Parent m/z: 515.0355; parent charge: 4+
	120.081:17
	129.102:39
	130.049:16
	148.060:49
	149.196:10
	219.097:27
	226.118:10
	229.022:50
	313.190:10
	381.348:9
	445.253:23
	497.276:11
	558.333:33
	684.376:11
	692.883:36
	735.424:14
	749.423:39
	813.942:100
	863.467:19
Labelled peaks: y_1 +E at 148.06, y_2 +A at 219.10, b_2^2 +KK at 129.10, b_13^2 at 692.88, b_14^2 +L at 749.42, b_15^2 +E at 813.94, y_1-H2O at 130.05
Leading candidate: KKLELSDNRVSGGLEVLAE 0.90
Mods: none; Molecular formula: C88H153N25O31; Calculated monoisotopic mass: 2056.1164 Da; Backbone bonds with an ion: 6 of 18; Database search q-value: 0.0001; Protein's organism: Homo sapiens; Stretches of unproven order: L3-G13, V16-L17

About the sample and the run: This one is from Homo sapiens. Recorded for this sample: material: frontal cortex; clinical group: Alzheimer's disease. Protease: Lys-N. Precursors were fragmented using HCD; instrument: Orbitrap Eclipse.